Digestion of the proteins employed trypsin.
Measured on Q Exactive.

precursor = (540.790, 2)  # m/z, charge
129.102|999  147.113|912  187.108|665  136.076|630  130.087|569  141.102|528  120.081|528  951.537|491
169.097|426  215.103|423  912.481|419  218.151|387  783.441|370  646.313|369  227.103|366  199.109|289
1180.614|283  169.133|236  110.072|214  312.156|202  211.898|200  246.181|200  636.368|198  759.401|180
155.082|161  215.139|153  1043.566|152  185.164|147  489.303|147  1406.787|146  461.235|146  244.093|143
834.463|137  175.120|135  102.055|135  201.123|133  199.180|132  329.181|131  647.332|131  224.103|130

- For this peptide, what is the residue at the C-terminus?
  Lysine, written K.

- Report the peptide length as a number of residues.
  A total of 10 residues.

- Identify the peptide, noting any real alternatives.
  APEFFGTIAK (0.99)

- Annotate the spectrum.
    102.055 immonium E
  120.081 immonium F
  129.102 y1-H2O
  130.087 y1-NH3
  141.102 a2
  147.113 y1
  169.097 b2
  201.123 y2-NH3
  218.151 y2
  489.303 y5
  636.368 y6
  783.441 y7
  912.481 y8

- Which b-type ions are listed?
  b2.

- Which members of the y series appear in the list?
  y1, y2, y5, y6, y7 and y8.

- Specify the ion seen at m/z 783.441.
  m/z 783.441 is identified as y7, representing the last 7 residues (FFGTIAK), charge 1+.

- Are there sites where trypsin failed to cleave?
  None were missed.